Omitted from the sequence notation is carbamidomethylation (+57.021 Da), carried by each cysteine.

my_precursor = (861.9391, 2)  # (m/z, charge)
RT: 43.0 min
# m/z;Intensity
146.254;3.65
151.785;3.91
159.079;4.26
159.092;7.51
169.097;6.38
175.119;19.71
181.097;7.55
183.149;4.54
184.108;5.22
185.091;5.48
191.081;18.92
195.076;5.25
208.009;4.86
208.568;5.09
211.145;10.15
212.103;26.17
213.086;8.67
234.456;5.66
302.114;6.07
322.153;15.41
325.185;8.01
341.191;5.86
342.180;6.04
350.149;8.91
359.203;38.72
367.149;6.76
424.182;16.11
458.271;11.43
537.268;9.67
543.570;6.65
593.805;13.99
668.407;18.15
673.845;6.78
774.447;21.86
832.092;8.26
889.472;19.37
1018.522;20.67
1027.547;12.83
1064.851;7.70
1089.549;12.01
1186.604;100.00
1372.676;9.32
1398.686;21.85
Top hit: LPNPDPAEDSASAALVR [99%]
Modified residues: none | Formula: C73H119N21O27 | Calculated monoisotopic mass: 1721.8584 Da | Error: +3.0 ppm | Bond coverage: 8 of 16 | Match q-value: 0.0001 | Measured neutral mass: 1721.864 Da | Order not fixed by the main ion series: L1-P2, P4-D5, S10-V16
Peak labels:
m/z 175.119: y1
m/z 774.447: y8
m/z 889.472: y9
m/z 1018.522: y10
m/z 1089.549: y11
m/z 1186.604: y12
m/z 593.805: y12++
m/z 1398.686: y14
m/z 211.145: b2
m/z 325.185: b3
m/z 537.268: b5
m/z 183.149: a2
m/z 169.097: internal-PA
m/z 184.108: internal-PN-CO
m/z 185.091: internal-PD-CO
m/z 212.103: internal-PN
m/z 213.086: internal-PD
m/z 424.182: internal-PNPD

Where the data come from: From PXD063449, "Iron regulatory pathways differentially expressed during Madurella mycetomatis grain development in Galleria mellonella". Sample species: Madurella mycetomatis. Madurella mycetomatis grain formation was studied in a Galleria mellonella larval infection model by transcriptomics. Sample conditions: strain: MM55; material: mycelia; treatment: iron limitation; time: 7 days; medium: iron-deplete yeast nitrogen base with glucose and glutamine, pH 6.5; extract: SDS lysate, FASP tryptic digest. The proteins were cleaved with trypsin. Spectra were acquired by HCD fragmentation; the instrument was Q Exactive.